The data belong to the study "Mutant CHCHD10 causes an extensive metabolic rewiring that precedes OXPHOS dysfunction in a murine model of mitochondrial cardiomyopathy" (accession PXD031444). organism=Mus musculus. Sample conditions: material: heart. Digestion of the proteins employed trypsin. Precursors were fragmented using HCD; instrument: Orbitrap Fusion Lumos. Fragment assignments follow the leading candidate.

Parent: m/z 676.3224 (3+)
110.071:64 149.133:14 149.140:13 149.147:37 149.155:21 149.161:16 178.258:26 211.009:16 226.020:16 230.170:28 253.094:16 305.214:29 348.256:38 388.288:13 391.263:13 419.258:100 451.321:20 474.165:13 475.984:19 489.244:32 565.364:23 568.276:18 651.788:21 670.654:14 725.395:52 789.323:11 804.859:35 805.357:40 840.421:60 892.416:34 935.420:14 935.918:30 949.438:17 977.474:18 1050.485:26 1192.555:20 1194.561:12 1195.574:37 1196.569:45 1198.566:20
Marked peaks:
* 451.321 = y1
* 565.364 = y2
* 725.395 = y3
* 840.421 = y4
* 977.474 = y5
* 489.244 = y5 2+
* 568.276 = y7 2+
* 804.859 = y11 2+
* 419.258 = b1
* 892.416 = b5
* 949.438 = b6
* 1050.485 = b7
* 651.788 = b9 2+
* 391.263 = a1
* 670.654 = precursor-NH3 3+
* 253.094 = internal HD
* 474.165 = internal PC(cam)TD
* 110.071 = imm H
* 305.214 = tag ion
* 805.357 = y11 2+ isotope
Top hit: (tmtpro)-NPC(cam)TDGTHDC(cam)NK(tmtpro)
How sure: very high, 99%
Not ruled out: none close
Calculated monoisotopic mass: 2025.9494 Da; Precursor error: -2.0 ppm; Backbone bonds with an ion: 8 of 11; Protein: Thrombospondin-1 (Thbs1, P35441); Protein's organism: Mus musculus; Stretches of unproven order: P2-D5